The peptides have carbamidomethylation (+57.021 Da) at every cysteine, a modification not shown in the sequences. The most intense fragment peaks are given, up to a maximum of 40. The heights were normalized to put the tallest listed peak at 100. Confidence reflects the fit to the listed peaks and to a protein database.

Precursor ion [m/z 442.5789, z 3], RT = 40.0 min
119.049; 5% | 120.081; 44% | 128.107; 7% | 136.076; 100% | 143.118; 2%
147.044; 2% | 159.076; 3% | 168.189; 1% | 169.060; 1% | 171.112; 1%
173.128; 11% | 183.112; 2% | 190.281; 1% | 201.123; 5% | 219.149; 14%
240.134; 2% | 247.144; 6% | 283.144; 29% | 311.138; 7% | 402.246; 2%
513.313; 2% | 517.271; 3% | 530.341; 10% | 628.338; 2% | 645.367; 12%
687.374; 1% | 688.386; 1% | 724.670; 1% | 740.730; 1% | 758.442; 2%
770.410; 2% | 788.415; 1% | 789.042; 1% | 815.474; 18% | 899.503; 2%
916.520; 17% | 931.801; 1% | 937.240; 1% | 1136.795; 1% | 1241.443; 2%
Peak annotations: 530.341 is y4 | 645.367 is y5 +D | 815.474 is y7 +GL | 916.520 is y8 +T | 311.138 is b2 +YF | 513.313 is y4-NH3 | 628.338 is y5-NH3 | 283.144 is a2 | 143.118 is int GL-CO | 159.076 is int TG | 171.112 is int GL | 173.128 is int VT-CO | 183.112 is int VT-H2O | 201.123 is int VT | 219.149 is int FV-CO | 247.144 is int FV | 120.081 is immonium F | 136.076 is immonium Y
Peptide: YFVTGLDNLRK
Reliability: 0.99
Alternative assignments: none found
Elemental formula: C61H96N16O17; Precursor error: +0.7 ppm; Cleavages seen: 5 of 10; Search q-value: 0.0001; Protein match: Large ribosomal subunit protein uL10 (rplJ, P56036); Residues: 149-159; Species: Helicobacter pylori; Precursor neutral mass: 1324.715 Da; Residues whose order the peaks leave open: Y1-F2, G5-L6, N8-K11

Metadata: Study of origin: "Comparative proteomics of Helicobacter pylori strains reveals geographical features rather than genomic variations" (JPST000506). Protease used: trypsin.